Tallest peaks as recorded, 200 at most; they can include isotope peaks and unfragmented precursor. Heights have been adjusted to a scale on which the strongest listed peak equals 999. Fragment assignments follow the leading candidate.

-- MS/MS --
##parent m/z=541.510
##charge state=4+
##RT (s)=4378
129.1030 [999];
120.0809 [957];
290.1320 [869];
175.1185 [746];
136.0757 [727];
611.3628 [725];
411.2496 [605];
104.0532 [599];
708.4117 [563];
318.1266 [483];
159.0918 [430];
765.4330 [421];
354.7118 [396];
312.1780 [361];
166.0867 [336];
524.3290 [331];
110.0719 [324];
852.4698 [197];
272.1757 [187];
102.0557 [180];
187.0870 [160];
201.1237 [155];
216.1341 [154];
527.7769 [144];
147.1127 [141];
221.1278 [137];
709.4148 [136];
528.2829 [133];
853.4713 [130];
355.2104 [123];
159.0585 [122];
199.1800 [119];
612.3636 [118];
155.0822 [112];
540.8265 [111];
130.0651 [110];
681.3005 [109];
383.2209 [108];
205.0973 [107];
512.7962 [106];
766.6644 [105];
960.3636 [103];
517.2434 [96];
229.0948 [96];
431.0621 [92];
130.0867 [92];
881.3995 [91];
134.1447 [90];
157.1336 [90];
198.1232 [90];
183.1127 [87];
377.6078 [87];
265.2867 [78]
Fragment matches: 102.0557 is imm(E), 104.0532 is imm(M), 110.0719 is imm(H), 136.0757 is imm(Y), 155.0822 is int(GP), 159.0918 is imm(W), 175.1185 is y1, 183.1127 is int(IS-H2O), 198.1232 is int(SK-H2O), 201.1237 is int(IS), 216.1341 is int(SK), 290.1320 is a2, 312.1780 is y2, 318.1266 is b2, 354.7118 is y6++, 355.2104 is y6++ iso1, 383.2209 is y7++, 411.2496 is y3, 524.3290 is y4, 611.3628 is y5, 612.3636 is y5 iso1, 708.4117 is y6, 709.4148 is y6 iso1, 765.4330 is y7, 852.4698 is y8, 853.4713 is y8 iso1
Potential peptides: {"MWISKQ(+0.98)EYDESGPSIVHR": "highly likely", "MWISKQEYDESGPSIVHR selected as M+1": "less likely"}
The 1 Da shift has two readings: isotope or deamidation.
Theoretical neutral mass: 2162.0103 Da
Intensity explained: 65%

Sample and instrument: The material is from Homo sapiens. The sample: material: peripheral blood mononuclear cells; treatment: inflammatory stimulation plus dexamethasone; extract: nuclear proteins; method: Q Exactive LC-MS/MS. Fragment ions were generated by HCD.